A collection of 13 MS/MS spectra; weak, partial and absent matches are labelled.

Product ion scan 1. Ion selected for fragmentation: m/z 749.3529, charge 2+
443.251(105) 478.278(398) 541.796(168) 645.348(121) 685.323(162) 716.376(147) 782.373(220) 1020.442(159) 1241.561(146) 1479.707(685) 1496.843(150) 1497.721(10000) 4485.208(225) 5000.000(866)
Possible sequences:
1. KQGETTASGC(+57.02)PFSK, probability 60%
2. something else, probability 40%
Fragment annotation:
1241.561	y12
1020.442	b10

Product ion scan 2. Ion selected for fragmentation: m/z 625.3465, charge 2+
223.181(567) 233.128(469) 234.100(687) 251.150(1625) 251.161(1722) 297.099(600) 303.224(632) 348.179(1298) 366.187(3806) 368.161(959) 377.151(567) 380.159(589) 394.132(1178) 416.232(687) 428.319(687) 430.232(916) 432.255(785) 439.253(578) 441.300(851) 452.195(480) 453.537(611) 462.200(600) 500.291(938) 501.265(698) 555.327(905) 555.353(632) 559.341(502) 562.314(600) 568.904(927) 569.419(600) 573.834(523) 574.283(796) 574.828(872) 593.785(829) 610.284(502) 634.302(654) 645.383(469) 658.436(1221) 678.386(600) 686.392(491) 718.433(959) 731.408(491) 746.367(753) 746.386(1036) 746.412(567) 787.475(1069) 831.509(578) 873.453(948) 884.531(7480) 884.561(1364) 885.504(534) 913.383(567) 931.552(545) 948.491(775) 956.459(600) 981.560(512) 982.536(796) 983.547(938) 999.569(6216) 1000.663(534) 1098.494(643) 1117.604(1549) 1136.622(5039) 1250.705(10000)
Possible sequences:
1. IHDPELLEKR, probability 99%
Calculated mass: 1248.6826 Da | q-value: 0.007 | Order taken from the database: E8-R10
Fragment annotation:
432.255	y3
658.436	y5
787.475	y6
884.531	y7
999.569	y8
500.291	y8^2
1136.622	y9
251.150	b2
366.187	b3
981.560	y8-H2O
982.536	y8-NH3
983.547	y8-NH3 iso1

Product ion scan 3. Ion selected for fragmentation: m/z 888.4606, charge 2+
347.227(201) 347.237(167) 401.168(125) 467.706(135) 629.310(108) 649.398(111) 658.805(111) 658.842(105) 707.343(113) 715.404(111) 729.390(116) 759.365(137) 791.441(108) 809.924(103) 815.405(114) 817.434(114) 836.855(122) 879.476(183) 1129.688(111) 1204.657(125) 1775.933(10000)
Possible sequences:
1. ASIGNEKSPDESTIISK, probability 90%
Calculated mass: 1774.8949 Da | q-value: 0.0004 | Order taken from the database: A1-E6, K7-T13, I15-S16
Fragment annotation:
347.227	y3
1204.657	y11
658.805	b13^2
815.405	b16^2
658.842	y12-NH3^2

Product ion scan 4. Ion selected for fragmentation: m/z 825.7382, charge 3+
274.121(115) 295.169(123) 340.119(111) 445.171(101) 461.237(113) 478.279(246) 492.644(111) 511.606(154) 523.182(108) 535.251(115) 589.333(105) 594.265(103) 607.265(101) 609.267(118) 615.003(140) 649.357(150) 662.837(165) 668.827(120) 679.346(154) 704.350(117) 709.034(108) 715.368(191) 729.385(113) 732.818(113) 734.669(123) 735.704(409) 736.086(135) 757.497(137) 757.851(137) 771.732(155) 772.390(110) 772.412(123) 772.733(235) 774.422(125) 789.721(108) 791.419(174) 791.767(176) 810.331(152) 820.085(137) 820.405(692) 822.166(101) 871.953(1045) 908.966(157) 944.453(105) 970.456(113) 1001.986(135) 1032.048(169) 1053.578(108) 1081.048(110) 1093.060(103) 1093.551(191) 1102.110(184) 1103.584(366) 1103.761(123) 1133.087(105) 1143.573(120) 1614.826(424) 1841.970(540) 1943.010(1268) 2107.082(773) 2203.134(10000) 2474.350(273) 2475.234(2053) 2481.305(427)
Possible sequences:
1. SGQPYTVQTNVFAHGKGDREQR, probability 90%
Calculated mass: 2474.2051 Da | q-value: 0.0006 | Order taken from the database: S1-Q3, P4-Y5, T9-D18, R19-R22
Fragment annotation:
1614.826	y14
871.953	y15^2
1841.970	y16
1943.010	y17
2203.134	y19
944.453	b18^2
1093.060	y19-H2O^2
1093.551	y19-NH3^2
820.085	p-NH3^3
2475.234	p

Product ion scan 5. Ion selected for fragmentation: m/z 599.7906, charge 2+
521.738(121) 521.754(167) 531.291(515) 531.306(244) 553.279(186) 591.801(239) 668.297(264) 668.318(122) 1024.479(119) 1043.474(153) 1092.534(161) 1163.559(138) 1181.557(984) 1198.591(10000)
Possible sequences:
1. RHQMDNIER, probability 90%
Calculated mass: 1197.5673 Da | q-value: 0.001 | Order taken from the database: H2-D5, N6-E8
Fragment annotation:
531.291	y4
521.738	y8^2
668.297	b5
1024.479	b8

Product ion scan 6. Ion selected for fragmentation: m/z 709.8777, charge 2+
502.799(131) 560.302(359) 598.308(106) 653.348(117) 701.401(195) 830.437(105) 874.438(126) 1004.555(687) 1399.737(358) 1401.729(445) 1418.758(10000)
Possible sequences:
1. LWDLATGETTRR, probability 60%
2. something else, probability 40%
Fragment annotation:
1004.555	y9
560.302	y10^2
874.438	y8-NH3

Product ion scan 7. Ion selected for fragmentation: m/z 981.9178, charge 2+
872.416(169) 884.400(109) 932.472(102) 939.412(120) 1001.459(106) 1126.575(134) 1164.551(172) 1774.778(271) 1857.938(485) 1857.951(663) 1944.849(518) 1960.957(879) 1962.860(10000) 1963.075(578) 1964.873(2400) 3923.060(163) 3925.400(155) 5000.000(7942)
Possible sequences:
1. STYC(+57.02)SSLYEHC(+57.02)ETIGR, probability 60%
2. something else, probability 40%
Fragment annotation:
872.416	y7
1001.459	y8
1774.778	y14

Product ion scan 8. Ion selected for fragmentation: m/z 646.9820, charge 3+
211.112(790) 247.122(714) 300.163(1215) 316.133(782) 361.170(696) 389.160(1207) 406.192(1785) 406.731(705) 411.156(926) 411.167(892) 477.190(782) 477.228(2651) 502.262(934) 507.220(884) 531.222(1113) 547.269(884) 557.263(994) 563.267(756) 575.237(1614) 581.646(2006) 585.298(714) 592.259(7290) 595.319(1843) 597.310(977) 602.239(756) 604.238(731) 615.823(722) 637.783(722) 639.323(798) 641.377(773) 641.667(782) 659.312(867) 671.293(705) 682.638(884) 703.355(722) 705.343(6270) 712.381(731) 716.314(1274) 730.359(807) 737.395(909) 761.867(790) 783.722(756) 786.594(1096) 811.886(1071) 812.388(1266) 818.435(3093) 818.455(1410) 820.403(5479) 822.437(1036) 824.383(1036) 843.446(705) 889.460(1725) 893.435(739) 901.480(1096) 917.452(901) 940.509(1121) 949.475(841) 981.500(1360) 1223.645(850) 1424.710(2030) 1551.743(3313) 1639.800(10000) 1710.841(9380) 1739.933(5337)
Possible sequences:
1. DLASEEANKYLIDAC(+57.02)AR, probability 99%
Calculated mass: 1937.9153 Da | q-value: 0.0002 | Order taken from the database: D1-L2, S4-A7, N8-K9, C15-R17
Fragment annotation:
406.192	y3
477.228	y4
592.259	y5
705.343	y6
818.435	y7
981.500	y8
1223.645	y10
1639.800	y14
820.403	y14^2
547.269	y14^3
1710.841	y15
300.163	b3
716.314	b7
389.160	y3-NH3
575.237	y5-NH3
639.323	y11-NH3^2
703.355	y12-H2O^2
811.886	y14-NH3^2
211.112	b2-H2O
812.388	y14-NH3^2 iso1

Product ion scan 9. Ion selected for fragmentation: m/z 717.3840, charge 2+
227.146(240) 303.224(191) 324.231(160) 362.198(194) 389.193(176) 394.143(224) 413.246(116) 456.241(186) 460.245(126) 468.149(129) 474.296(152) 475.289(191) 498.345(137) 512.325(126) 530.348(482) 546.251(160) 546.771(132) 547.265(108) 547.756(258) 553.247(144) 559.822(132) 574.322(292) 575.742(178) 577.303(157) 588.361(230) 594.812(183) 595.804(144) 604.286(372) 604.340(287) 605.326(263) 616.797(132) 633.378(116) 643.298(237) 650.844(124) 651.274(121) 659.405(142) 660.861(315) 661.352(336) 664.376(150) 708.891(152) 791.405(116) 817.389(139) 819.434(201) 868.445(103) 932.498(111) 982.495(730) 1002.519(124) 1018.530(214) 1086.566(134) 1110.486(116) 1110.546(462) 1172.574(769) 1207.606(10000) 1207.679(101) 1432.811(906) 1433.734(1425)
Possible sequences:
1. LLPQYC(+57.02)EQVKR, probability 90%
Calculated mass: 1432.7497 Da | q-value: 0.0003 | Order taken from the database: C6-E7, Q8-R11
Fragment annotation:
530.348	y4
819.434	y6
982.495	y7
1110.546	y8
1207.606	y9
324.231	b3
546.771	y8-H2O^2
547.265	y8-NH3^2

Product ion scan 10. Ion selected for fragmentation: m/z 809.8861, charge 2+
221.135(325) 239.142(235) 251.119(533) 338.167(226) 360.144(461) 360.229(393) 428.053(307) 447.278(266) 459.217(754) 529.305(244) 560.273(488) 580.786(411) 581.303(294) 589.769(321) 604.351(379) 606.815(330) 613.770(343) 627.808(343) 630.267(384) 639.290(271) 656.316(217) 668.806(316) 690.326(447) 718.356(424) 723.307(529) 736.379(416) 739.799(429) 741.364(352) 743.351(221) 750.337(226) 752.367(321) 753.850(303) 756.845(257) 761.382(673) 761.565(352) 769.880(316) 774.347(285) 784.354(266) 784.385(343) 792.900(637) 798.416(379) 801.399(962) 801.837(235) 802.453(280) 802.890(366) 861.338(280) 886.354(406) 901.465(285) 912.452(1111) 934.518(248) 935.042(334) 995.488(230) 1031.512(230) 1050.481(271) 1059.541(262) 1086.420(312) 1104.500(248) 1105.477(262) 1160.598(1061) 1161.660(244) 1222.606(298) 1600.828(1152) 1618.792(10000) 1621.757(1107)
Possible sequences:
1. ETEVTFNTYSSGKR, probability 90%
Calculated mass: 1617.7635 Da | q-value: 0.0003 | Order taken from the database: E1-E3, T8-S10, G12-R14
Fragment annotation:
360.229	y3
447.278	y4
798.416	y7
912.452	y8
1059.541	y9
1160.598	y10
580.786	y10^2
360.144	b3
459.217	b4
736.379	y13-H2O^2
1618.792	p

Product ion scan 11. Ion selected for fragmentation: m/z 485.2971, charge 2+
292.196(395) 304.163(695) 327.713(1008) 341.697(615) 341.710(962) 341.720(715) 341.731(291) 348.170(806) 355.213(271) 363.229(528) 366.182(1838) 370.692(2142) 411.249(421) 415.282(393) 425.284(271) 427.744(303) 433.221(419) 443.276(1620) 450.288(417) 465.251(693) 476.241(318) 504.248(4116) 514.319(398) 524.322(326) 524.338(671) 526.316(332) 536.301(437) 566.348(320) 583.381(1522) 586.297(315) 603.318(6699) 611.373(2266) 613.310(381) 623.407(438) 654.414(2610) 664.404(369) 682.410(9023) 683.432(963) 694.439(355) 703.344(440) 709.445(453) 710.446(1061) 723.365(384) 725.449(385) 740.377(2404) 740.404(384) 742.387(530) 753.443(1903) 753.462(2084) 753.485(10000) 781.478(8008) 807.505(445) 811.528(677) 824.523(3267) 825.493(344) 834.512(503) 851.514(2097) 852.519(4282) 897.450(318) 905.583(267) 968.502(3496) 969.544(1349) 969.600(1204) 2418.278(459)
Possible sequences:
1. ASKRPAAVAV, probability 99%
Calculated mass: 968.5767 Da | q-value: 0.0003 | Order taken from the database: A1-S2, P5-A6
Fragment annotation:
683.432	y7
811.528	y8
443.276	b4
611.373	b6
682.410	b7
341.710	b7^2
781.478	b8
852.519	b9
664.404	b7-H2O
834.512	b9-H2O
415.282	a4
654.414	a7
753.485	a8
824.523	a9
969.600	p

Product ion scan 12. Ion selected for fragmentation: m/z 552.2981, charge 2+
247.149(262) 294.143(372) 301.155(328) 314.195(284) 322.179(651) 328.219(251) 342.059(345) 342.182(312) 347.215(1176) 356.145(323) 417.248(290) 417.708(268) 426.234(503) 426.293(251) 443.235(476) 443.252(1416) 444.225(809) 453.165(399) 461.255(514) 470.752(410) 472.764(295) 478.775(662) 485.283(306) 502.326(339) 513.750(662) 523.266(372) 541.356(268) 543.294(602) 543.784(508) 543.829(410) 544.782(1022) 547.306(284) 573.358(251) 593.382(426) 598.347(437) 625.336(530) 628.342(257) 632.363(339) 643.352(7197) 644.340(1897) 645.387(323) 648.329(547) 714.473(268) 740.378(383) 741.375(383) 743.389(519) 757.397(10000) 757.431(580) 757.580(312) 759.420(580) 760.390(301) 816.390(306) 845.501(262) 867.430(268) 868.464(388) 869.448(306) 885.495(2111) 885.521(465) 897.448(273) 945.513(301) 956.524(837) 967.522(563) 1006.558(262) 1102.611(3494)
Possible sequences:
1. FAKNPEEIR, probability 99%
Calculated mass: 1102.5771 Da | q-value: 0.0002 | Order taken from the database: P5-E6, I8-R9
Fragment annotation:
417.248	y3
643.352	y5
322.179	y5^2
757.397	y6
885.495	y7
443.235	y7^2
956.524	y8
478.775	y8^2
347.215	b3
461.255	b4
816.390	b7
625.336	y5-H2O
740.378	y6-NH3
868.464	y7-NH3
444.225	b4-NH3
543.294	p-H2O^2
543.784	p-NH3^2

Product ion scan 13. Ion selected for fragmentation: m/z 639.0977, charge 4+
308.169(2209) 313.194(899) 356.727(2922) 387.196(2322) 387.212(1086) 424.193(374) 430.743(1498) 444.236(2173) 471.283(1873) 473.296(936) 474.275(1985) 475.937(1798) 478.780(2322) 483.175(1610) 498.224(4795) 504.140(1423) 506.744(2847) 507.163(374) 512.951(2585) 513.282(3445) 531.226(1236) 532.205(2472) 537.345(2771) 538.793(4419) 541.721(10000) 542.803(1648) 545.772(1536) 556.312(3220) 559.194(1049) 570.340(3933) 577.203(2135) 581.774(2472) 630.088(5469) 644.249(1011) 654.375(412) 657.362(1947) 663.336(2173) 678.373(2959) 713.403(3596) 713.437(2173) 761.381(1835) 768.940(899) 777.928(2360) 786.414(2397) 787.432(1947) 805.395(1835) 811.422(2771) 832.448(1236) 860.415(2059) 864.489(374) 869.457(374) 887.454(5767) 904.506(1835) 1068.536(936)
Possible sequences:
1. VRQSVSETLQAIIDKHGDIAASSK, probability 90%
Calculated mass: 2552.3558 Da | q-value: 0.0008 | Order taken from the database: V1-V5, L9-Q10, A11-I13, D14-K24
Fragment annotation:
475.937	y14^3
556.312	y16^3
570.340	b5
657.362	b6
786.414	b7
887.454	b8
444.236	b8^2
713.403	b13^2
869.457	b8-H2O

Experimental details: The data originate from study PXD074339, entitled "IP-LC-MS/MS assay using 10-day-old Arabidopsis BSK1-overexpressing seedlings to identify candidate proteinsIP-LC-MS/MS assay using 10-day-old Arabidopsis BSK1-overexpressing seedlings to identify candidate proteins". The biological material was derived from Arabidopsis thaliana. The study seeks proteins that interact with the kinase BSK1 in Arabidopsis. Recorded for this sample: material: seedlings; time: 10 days; extract: anti-GFP immunoprecipitation. The digesting enzyme was trypsin. MS instrument: timsTOF Pro | fragmentation: CID.